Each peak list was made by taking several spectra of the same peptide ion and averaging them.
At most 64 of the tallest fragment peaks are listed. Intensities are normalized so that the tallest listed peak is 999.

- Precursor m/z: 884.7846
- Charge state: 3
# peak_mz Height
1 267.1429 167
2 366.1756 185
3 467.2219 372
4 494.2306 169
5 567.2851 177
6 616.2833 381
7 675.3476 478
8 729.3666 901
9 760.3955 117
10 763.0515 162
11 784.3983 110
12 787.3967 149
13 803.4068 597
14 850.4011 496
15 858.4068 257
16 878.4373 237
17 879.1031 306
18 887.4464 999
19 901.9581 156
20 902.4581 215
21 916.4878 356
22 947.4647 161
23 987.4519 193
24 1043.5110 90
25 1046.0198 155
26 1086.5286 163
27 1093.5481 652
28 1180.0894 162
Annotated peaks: 267.1429 a2, 366.1756 b3, 467.2219 b4, 494.2306 y8(2+), 567.2851 y4, 760.3955 b7, 763.0515 y21(3+), 850.4011 y7, 878.4373 y16(2+), 879.1031 parent-NH3(3+), 901.9581 b17(2+), 902.4581 b17(2+)+i, 987.4519 y8, 1043.5110 b20(2+), 1086.5286 y9, 1093.5481 y20(2+), 1180.0894 b22(2+)
Candidate: FFATPPVHGSLANQVVHPADLC(+57.02)FK
Conf.: 90%
Formula: C123H182N32O32S
Monoisotopic mass: 2651.3319 Da
Residues whose order the peaks leave open: F1-A3, P5-V7, G9-V15, P18-D20, L21-C22, F23-K24

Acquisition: Species of origin: Zea mays. Which fragmentation method? CID.